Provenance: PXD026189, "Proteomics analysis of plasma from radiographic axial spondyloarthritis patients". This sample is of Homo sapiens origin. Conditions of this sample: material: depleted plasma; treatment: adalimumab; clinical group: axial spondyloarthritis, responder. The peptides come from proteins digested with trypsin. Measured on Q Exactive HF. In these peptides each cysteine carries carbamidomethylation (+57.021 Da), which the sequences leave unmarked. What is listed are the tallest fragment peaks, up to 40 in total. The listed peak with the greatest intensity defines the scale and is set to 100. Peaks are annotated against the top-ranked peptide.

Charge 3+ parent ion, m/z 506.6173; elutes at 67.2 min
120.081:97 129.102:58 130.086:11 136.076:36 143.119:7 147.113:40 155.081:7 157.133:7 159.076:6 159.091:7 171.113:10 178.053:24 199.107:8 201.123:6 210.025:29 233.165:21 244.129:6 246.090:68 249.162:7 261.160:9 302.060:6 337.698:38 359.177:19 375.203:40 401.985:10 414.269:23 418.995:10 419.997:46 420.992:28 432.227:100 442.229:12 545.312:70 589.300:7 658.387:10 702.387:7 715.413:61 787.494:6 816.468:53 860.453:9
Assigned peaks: [(147.11, "y1 +K"), (375.20, "y3 +PM"), (432.23, "y4 +G"), (545.31, "y5 +I"), (658.39, "y6 +L"), (715.41, "y7 +G"), (816.47, "y8 +T"), (199.11, "b2 +PT"), (442.23, "b4 +KD"), (702.39, "b6 +IF"), (860.45, "b8 +TG"), (129.10, "y1-H2O"), (130.09, "y1-NH3"), (171.11, "a2"), (155.08, "int(GP)"), (159.08, "int(TG)"), (233.17, "int(IF-CO)"), (244.13, "int(KD)"), (261.16, "int(IF)"), (120.08, "imm(F)")]
Top candidate: PTKDIFTGLIGPMK, firm
Modified residues: none
Theoretical neutral mass: 1516.8323 Da
Precursor error: -1.5 ppm
Matched intensity: 62%
From protein: Ceruloplasmin (CP, P00450)
Protein's organism: Homo sapiens